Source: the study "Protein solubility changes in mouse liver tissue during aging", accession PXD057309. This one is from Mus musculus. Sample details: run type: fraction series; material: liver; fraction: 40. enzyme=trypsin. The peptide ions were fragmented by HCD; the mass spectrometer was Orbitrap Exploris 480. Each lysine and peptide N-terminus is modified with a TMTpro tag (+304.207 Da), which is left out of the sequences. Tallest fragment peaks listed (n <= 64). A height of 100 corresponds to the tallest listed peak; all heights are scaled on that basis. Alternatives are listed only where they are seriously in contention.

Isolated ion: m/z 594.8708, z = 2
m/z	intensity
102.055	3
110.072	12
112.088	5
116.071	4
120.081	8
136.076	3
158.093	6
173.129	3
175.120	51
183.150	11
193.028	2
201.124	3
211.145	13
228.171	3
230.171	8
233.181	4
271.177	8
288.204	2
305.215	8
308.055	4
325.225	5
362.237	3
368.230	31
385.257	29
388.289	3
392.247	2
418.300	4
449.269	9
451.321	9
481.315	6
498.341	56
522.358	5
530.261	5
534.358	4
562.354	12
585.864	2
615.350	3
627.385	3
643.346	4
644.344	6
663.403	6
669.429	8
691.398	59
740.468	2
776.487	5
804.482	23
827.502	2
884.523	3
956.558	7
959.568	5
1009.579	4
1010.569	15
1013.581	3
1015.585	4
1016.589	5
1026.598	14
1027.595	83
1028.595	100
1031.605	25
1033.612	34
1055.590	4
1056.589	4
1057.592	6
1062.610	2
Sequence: GSIEIPLR
Est. probability: 99%
Molecular formula: C47[13C]7H94N12[15N]2O15
Monoisotopic mass: 1187.7199 Da
Precursor mass error: +6.0 ppm
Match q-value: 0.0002
Observed mass: 1187.727 Da
Residues the ladder does not order: none
Labelled peaks:
- E immonium, 102.06
- R-NH3 immonium, 112.09
- y(1)-NH3, 158.09
- y(1), 175.12
- y(2)-NH3, 271.18
- y(2), 288.20
- whole tag, 305.22
- b(1), 362.24
- y(3)-NH3, 368.23
- y(3), 385.26
- b(2), 449.27
- y(4)-NH3, 481.32
- y(4), 498.34
- a(3), 534.36
- b(3), 562.35
- prec-H2O^2, 585.86
- y(5), 627.39
- a(4), 663.40
- b(4), 691.40
- y(6), 740.47
- a(5), 776.49
- b(5), 804.48
- y(7), 827.50